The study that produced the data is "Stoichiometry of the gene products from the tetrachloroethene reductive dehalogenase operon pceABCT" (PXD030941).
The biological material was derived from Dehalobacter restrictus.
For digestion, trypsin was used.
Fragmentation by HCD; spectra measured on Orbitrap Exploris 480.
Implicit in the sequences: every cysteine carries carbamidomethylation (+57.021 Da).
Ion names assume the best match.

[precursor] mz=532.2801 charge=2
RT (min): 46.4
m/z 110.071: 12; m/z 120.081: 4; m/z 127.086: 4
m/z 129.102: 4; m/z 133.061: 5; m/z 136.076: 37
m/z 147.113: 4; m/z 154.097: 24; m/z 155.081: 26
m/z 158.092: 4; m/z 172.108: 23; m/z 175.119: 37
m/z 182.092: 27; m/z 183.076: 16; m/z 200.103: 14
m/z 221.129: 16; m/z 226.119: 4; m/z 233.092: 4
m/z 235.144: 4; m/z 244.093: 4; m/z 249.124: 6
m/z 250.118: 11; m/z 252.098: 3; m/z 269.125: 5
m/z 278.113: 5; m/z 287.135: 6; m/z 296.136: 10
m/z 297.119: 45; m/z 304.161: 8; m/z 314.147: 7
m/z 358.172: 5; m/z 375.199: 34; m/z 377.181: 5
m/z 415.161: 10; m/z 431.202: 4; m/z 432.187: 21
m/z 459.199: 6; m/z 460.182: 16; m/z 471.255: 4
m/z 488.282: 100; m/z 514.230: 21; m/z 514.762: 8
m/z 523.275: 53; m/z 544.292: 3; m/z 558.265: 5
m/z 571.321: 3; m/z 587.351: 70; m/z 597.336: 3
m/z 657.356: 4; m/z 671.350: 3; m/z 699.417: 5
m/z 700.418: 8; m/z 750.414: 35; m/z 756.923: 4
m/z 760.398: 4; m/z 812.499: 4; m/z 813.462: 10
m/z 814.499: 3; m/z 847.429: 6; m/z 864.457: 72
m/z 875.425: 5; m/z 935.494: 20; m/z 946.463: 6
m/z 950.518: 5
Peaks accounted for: 175.119: y1 +R | 304.161: y2 +E | 375.199: y3 +A | 488.282: y4 +L | 587.351: y5 +V | 750.414: y6 +Y | 864.457: y7 +N | 935.494: y8 +A | 200.103: b2 +QA | 314.147: b3 +N | 760.398: b7 | 158.092: y1-NH3 | 287.135: y2-NH3 | 358.172: y3-NH3 | 471.255: y4-NH3 | 847.429: y7-NH3 | 182.092: b2-H2O | 183.076: b2-NH3 | 296.136: b3-H2O | 297.119: b3-NH3 | 459.199: b4-H2O | 460.182: b4-NH3 | 558.265: b5-H2O | 671.350: b6-H2O | 172.108: a2 | 523.275: precursor-H2O^2+ | 250.118: NY-CO internal | 278.113: NY internal | 377.181: NYV internal | 136.076: imm Y
Candidates, best first: {"QANYVLAER": "99%"}
Mods: none; Theoretical neutral mass: 1062.5458 Da; Explained intensity: 73%; Source protein: ATPase (GQ588_05535, A0A857DIX7); Species: Dehalobacter restrictus; Residues the ladder does not order: none